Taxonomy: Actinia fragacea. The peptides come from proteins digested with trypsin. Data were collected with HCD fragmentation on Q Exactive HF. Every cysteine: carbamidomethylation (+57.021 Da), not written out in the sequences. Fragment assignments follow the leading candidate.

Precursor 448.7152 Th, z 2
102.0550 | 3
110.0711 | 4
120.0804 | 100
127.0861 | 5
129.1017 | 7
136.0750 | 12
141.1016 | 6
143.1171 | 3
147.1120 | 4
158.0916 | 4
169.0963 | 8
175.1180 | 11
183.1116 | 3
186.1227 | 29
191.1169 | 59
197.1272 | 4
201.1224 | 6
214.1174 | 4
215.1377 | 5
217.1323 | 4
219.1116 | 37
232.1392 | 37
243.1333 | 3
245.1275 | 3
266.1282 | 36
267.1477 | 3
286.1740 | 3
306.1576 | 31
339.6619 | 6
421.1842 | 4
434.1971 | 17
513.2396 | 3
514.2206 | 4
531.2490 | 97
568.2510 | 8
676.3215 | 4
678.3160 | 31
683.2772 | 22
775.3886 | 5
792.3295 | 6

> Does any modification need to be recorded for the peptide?
No modification to report.

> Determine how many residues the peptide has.
8 residues in total.

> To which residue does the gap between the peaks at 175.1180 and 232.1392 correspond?
Spacing 57.0212 -> glycine (G), residue mass 57.0215.

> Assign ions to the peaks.
120.0804 = imm F; 531.2490 = y(5)+; 191.1169 = a(2)+; 232.1392 = y(2)+; 219.1116 = b(2)+; 266.1282 = y(5)++; 678.3160 = y(6)+; 434.1971 = y(4)+; 175.1180 = y(1)+; 339.6619 = y(6)++; 217.1323 = FP-CO internal; 158.0916 = y(1)-NH3+; 514.2206 = y(5)-NH3+; 513.2396 = y(5)-H2O+; 245.1275 = FP internal

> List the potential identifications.
AFFPSDGR, 0.99

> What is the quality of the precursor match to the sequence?
Calculated m/z 448.7167 implies an error of -3.3 ppm.